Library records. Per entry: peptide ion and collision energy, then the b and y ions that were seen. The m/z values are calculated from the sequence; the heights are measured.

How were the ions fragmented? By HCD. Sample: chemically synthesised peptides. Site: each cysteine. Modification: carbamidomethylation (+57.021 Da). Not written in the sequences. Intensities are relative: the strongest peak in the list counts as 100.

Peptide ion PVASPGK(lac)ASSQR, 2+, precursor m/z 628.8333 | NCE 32
175.119;20 (y1+)
197.128;68 (b2+)
268.166;47 (b3+)
303.178;2 (y2+)
355.198;36 (b4+)
390.210;4 (y3+)
390.716;1 (b8++)
403.212;1 (y7++)
434.232;1 (b9++)
451.738;30 (y8++)
477.242;6 (y4+)
477.748;1 (b10++)
495.254;10 (y9++)
509.272;1 (b6+)
530.773;1 (y10++)
548.279;12 (y5+)
580.307;1 (y11++)
709.388;1 (b7+)
748.395;5 (y6+)
805.416;13 (y7+)
867.457;1 (b9+)
902.469;100 (y8+)
989.501;39 (y9+)
1060.538;86 (y10+)
1082.548;1 (b11+)
1159.607;9 (y11+)

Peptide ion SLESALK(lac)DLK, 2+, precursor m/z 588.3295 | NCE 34
147.113;18 (y1+)
201.123;79 (b2+)
260.197;23 (y2+)
330.166;11 (b3+)
344.716;2 (y5++)
375.224;31 (y3+)
417.198;3 (b4+)
488.235;3 (b5+)
575.340;46 (y4+)
601.319;4 (b6+)
688.424;36 (y5+)
759.461;34 (y6+)
846.493;93 (y7+)
975.536;100 (y8+)

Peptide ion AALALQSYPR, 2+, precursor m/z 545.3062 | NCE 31
143.081;42 (b2+)
175.119;95 (y1+)
256.166;87 (b3+)
272.172;28 (y2+)
325.666;1 (y5++)
327.203;34 (b4+)
382.208;19 (y6++)
417.727;5 (y7++)
435.235;20 (y3+)
440.287;4 (b5+)
522.267;46 (y4+)
650.326;89 (y5+)
655.377;3 (b7+)
763.410;80 (y6+)
818.441;3 (b8+)
834.447;100 (y7+)
947.531;34 (y8+)
1018.568;3 (y9+)

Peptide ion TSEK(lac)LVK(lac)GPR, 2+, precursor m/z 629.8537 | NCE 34
175.119;100 (y1+)
189.087;8 (b2+)
272.172;7 (y2+)
329.193;30 (y3+)
518.246;5 (b4+)
529.309;38 (y4+)
628.378;61 (y5+)
741.462;62 (y6+)
941.578;33 (y7+)
1070.620;20 (y8+)

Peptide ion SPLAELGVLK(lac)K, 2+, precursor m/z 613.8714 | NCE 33
147.113;28 (y1+)
185.092;64 (b2+)
298.176;46 (b3+)
347.229;61 (y2+)
369.213;36 (b4+)
460.313;41 (y3+)
498.256;24 (b5+)
559.381;10 (y4+)
570.355;16 (y10++)
611.340;7 (b6+)
616.403;63 (y5+)
668.361;4 (b7+)
729.487;55 (y6+)
767.430;6 (b8+)
858.529;58 (y7+)
929.567;100 (y8+)
1042.651;49 (y9+)

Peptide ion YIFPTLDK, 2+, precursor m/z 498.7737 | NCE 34
147.113;13 (y1+)
262.140;22 (y2+)
277.155;34 (b2+)
287.166;10 (y5++)
375.224;28 (y3+)
476.271;19 (y4+)
573.324;89 (y5+)
720.393;100 (y6+)
833.477;9 (y7+)

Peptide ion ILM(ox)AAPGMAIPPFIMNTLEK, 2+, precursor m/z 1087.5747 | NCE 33
147.113;20 (y1+)
227.175;17 (b2+)
276.155;9 (y2+)
374.211;20 (b3+)
445.248;10 (b4+)
516.285;9 (b5+)
604.330;8 (y5+)
735.371;11 (y6+)
801.400;10 (b8+)
1092.576;12 (y9+)
1189.629;100 (y10+)
1658.865;17 (y15+)

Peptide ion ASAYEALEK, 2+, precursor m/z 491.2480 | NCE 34
147.113;30 (y1+)
159.076;54 (b2+)
230.114;5 (b3+)
276.155;33 (y2+)
376.695;8 (y6++)
389.239;31 (y3+)
393.177;1 (b4+)
412.213;1 (y7++)
460.277;58 (y4+)
522.219;6 (b5+)
589.319;73 (y5+)
593.257;1 (b6+)
752.383;100 (y6+)
823.420;76 (y7+)
910.452;30 (y8+)

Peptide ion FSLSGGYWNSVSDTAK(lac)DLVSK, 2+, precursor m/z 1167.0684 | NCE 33
147.113;19 (y1+)
234.145;51 (y2+)
235.108;23 (b2+)
333.213;32 (y3+)
446.297;36 (y4+)
561.324;45 (y5+)
712.330;7 (b7+)
761.440;35 (y6+)
832.477;31 (y7+)
898.409;11 (b8+)
933.525;42 (y8+)
1012.452;7 (b9+)
1048.552;25 (y9+)
1135.584;100 (y10+)
1234.652;42 (y11+)
1321.685;58 (y12+)
1435.728;59 (y13+)
1621.807;38 (y14+)
1784.870;7 (y15+)
1841.892;6 (y16+)
1898.913;11 (y17+)

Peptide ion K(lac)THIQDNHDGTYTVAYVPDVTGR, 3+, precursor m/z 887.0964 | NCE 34
175.119;23 (y1+)
232.140;4 (y2+)
302.171;6 (b2+)
322.672;6 (y6++)
333.188;4 (y3+)
432.257;44 (y4+)
439.230;22 (b3+)
523.754;6 (b8++)
547.283;7 (y5+)
552.314;11 (b4+)
581.268;22 (b9++)
609.779;16 (b10++)
644.336;100 (y6+)
660.302;32 (b11++)
680.373;6 (b5+)
741.834;15 (b12++)
743.405;34 (y7+)
792.358;12 (b13++)
795.400;17 (b6+)
841.892;16 (b14++)
877.411;17 (b15++)
906.468;68 (y8+)
909.442;12 (b7+)
977.505;93 (y9+)
990.458;6 (y18++)
1076.573;45 (y10+)
1177.621;29 (y11+)
1340.684;17 (y12+)
1498.754;15 (y14+)

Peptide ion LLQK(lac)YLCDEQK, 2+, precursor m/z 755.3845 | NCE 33
147.113;85 (y1+)
227.175;100 (b2+)
355.234;56 (b3+)
519.241;36 (y4+)
555.350;22 (b4+)

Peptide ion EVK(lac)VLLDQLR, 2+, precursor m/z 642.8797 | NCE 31
175.119;32 (y1+)
229.118;11 (b2+)
288.203;10 (y2+)
416.262;21 (y3+)
429.234;31 (b3+)
528.303;12 (b4+)
528.824;7 (y8++)
531.289;40 (y4+)
641.387;1 (b5+)
644.373;55 (y5+)
757.457;100 (y6+)
856.525;81 (y7+)
869.498;1 (b7+)
997.556;1 (b8+)
1056.641;16 (y8+)

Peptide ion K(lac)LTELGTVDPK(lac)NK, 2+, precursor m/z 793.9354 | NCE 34
147.113;11 (y1+)
261.156;11 (y2+)
314.207;25 (b2+)
415.255;17 (b3+)
461.272;4 (y3+)
544.298;13 (b4+)
558.325;100 (y4+)
673.352;14 (y5+)
772.420;6 (y6+)
873.468;7 (y7+)
930.489;38 (y8+)
1043.573;15 (y9+)
1172.616;6 (y10+)
1273.663;20 (y11+)

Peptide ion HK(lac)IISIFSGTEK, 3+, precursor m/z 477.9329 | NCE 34
147.113;28 (y1+)
189.105;2 (y3++)
276.155;20 (y2+)
326.195;19 (b5++)
334.666;5 (y6++)
338.182;95 (b2+)
377.203;8 (y3+)
434.225;31 (y4+)
451.266;62 (b3+)
521.257;87 (y5+)
564.350;32 (b4+)
651.382;33 (b5+)
668.325;100 (y6+)
764.466;7 (b6+)
781.409;12 (y7+)
868.441;12 (y8+)